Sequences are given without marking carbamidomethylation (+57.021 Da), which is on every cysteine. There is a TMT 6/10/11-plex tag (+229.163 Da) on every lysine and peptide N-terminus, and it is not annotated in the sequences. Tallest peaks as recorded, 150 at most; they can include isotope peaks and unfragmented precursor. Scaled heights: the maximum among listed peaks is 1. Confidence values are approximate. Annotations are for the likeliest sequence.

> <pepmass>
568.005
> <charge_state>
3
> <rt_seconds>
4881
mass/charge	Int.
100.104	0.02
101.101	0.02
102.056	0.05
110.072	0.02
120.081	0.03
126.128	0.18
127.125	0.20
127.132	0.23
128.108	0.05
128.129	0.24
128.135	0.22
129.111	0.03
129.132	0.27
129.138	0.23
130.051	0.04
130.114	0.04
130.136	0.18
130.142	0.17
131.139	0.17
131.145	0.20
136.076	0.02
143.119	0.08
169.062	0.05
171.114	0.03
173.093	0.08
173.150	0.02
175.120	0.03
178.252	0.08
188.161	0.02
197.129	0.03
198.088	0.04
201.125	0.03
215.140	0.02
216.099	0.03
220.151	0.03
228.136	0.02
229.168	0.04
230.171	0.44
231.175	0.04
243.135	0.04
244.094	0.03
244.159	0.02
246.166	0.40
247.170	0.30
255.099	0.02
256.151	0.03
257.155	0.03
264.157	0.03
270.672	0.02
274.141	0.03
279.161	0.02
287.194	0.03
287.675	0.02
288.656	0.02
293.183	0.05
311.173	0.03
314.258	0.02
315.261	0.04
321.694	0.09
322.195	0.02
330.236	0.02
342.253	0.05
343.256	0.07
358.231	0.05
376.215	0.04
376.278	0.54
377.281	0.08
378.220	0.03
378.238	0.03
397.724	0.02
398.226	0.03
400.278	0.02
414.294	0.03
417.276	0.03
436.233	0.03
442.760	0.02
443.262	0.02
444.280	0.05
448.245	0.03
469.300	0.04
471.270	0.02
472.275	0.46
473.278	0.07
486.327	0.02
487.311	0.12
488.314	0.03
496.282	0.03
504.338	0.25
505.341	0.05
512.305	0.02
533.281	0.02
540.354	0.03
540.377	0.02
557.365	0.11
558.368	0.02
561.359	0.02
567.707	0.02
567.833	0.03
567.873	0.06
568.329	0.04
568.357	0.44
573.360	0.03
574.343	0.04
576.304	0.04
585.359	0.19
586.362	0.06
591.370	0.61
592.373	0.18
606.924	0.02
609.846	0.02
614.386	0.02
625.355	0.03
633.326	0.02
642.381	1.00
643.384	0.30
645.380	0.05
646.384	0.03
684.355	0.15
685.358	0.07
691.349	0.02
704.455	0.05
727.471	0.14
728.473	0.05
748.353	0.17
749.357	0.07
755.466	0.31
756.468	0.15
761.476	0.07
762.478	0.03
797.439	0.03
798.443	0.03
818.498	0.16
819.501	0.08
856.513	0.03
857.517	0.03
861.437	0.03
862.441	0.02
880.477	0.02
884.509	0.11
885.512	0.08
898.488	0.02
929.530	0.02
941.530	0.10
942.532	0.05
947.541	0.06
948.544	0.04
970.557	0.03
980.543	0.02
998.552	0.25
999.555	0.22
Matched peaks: {"102.056": "imm. E", "126.128": "reporter", "127.125": "reporter", "127.132": "reporter", "128.129": "reporter", "128.135": "reporter", "129.132": "reporter", "129.138": "reporter", "130.136": "reporter", "130.142": "reporter", "131.139": "reporter", "131.145": "reporter", "143.119": "int(LG-CO)", "171.114": "int(LG)", "198.088": "int(SQ-H2O)", "201.125": "int(LS)", "215.140": "int(LE-CO)", "216.099": "int(SQ)", "228.136": "int(NL)", "230.171": "cleaved tag", "231.175": "cleaved tag iso1", "243.135": "int(LE)", "244.094": "int(EGG)", "244.159": "y2-NH3++", "287.194": "b1", "287.675": "y3-NH3++", "330.236": "a2", "358.231": "b2", "376.278": "y1", "377.281": "y1 iso1", "444.280": "a3", "472.275": "b3", "473.278": "b3 iso1", "486.327": "y2-H2O", "487.311": "y2-NH3", "488.314": "y2-NH3 iso1", "504.338": "y2", "505.341": "y2 iso1", "557.365": "a4", "558.368": "a4 iso1", "573.360": "y3-H2O", "574.343": "y3-NH3", "585.359": "b4", "586.362": "b4 iso1", "591.370": "y3", "592.373": "y3 iso1", "614.386": "a5", "625.355": "b5-NH3", "642.381": "b5", "643.384": "b5 iso1", "704.455": "y4", "727.471": "a6", "728.473": "a6 iso1", "755.466": "b6", "756.468": "b6 iso1", "761.476": "y5", "762.478": "y5 iso1", "818.498": "y6", "819.501": "y6 iso1", "856.513": "a7", "857.517": "a7 iso1", "884.509": "b7", "885.512": "b7 iso1", "929.530": "y7-H2O", "941.530": "b8", "942.532": "b8 iso1", "947.541": "y7", "948.544": "y7 iso1", "970.557": "a9", "980.543": "b9-H2O", "998.552": "b9", "999.555": "b9 iso1"}
Ranking: {"GANLGLEGGLSQK": "99%"}
Modifications: only the fixed ones | Calculated mass: 1700.9827 Da | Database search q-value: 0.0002 | Protein: Propeptide PepSY amd peptidase M4 (Dhaf_1316, B8G254) | Location: 355-367 | Protein's organism: Desulfitobacterium hafniense | Neutral mass: 1700.993 Da

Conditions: Material from Desulfitobacterium hafniense DCB-2 was analysed. Recorded for this sample: strain: DCB-2; material: cells; extract: OFF-Gel peptide fraction; fraction: 07. The peptides result from digestion with trypsin. Instrument: Orbitrap Fusion Lumos, HCD.